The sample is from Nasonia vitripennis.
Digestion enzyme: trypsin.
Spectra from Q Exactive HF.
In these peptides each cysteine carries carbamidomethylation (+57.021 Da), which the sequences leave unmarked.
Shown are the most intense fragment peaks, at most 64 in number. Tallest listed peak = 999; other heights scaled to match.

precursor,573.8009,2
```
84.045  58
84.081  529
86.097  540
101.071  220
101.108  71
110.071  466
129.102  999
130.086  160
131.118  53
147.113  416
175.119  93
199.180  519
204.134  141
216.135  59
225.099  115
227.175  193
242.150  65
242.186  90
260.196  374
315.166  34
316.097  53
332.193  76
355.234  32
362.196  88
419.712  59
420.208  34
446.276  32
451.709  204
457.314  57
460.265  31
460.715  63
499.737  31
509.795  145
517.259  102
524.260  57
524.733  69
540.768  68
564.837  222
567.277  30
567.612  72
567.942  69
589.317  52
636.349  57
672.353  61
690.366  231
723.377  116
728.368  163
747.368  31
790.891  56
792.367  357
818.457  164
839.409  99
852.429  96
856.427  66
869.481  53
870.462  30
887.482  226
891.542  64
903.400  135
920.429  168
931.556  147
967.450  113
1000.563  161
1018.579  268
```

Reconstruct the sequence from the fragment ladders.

Precursor neutral mass is 1145.587 Da (m/z 573.8009, charge state 2+).

y series read C-terminus first; origin at water plus a proton (19.018):
y1 147.113: +128.095 = K
y2 204.134: +57.021 = G
y3 332.193: +128.059 = Q
y? 792.367: +460.174 = residues not identified by this step
y? 920.429: +128.062 = Q
Spacing between the final y ion and MH+: 226.17 = possibly L/I + L/I

Take a proton (1.007) as the start and read the b series from the N-terminus:
b2 227.175: +226.168 = possibly L/I + L/I
b3 355.234: +128.059 = Q

The steps fix (226.168 Da)Q(460.174 Da)QGK, where a mass stands for residues that they leave open.

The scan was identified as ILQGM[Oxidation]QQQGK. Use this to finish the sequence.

226.168: IL, 226.168 by calculation
460.174: GM[Oxidation]QQ, 460.174 by calculation
The peptide's calculated mass is 1145.586 Da.

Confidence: near certain, 99%
Labelled peaks: y1 +K (147.113) | y2 +G (204.134) | y3 +Q (332.193) | y7 (792.367) | y8 +Q (920.429) | y8^2 (460.715) | y9^2 +L (517.259) | b2 +IL (227.175) | b3 +Q (355.234) | y1-H2O (129.102) | y1-NH3 (130.086) | y3-NH3 (315.166) | y7-CH4SO (728.368) | y8-CH4SO (856.427) | y8-NH3 (903.400) | a2 (199.180) | imm Q-NH3 (84.045) | imm K-NH3 (84.081) | imm L/I (86.097) | imm Q (101.071) | imm K (101.108)
Likely interfering peptide: KSLKTEAELK (2+), giving b2 (216.135) | y2 (260.196) | b4 (457.314) | y5 (589.317) | y6 (690.366) | y7 (818.457) | b8 (887.482) | b9 (1000.563) | y9 (1018.579)